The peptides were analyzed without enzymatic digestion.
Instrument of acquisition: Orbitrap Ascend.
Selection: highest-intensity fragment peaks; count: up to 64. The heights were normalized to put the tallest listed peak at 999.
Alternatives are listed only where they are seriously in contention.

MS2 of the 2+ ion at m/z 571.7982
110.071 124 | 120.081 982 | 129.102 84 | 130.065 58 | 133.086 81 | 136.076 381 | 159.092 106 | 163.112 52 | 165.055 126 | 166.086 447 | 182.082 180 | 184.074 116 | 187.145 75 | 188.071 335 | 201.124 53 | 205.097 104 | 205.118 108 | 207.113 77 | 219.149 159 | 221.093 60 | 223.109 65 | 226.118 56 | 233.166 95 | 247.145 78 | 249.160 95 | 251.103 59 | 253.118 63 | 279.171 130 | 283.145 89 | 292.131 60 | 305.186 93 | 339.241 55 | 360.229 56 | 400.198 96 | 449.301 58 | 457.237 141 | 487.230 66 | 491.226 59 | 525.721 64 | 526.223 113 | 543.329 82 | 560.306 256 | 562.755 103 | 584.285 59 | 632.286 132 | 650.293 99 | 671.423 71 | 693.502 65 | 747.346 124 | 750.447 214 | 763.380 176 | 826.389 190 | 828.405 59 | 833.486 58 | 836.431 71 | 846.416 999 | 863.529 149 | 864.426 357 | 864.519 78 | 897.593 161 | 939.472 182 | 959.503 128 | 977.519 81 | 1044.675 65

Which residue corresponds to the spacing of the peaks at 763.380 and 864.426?
Measured gap 101.046 versus residue mass 101.048: a match to threonine (T).

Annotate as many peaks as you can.
y1+ (166.086), y2+ (279.171), b3+ (400.198), b4+ (487.230), b5+ (650.293), b6+ (763.380), b7+ (864.426), b5-H2O+ (632.286), b7-H2O+ (846.416), b8-H2O+ (959.503), a7+ (836.431), SY-CO internal (223.109), SY internal (251.103), Imm-H (110.071), Imm-F (120.081), Imm-Y (136.076)

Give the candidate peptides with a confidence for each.
VYHSYLTIF
Conf.: near certain, 99%
Alternative assignments: none
Apparently also in the isolation window: VFLLKPLKW, charge 2, m/z 572.37; its peaks: y1+ (205.097), b2+ (247.145), b3+ (360.229), y4+ (543.329), y5+ (671.423), y7+ (897.593)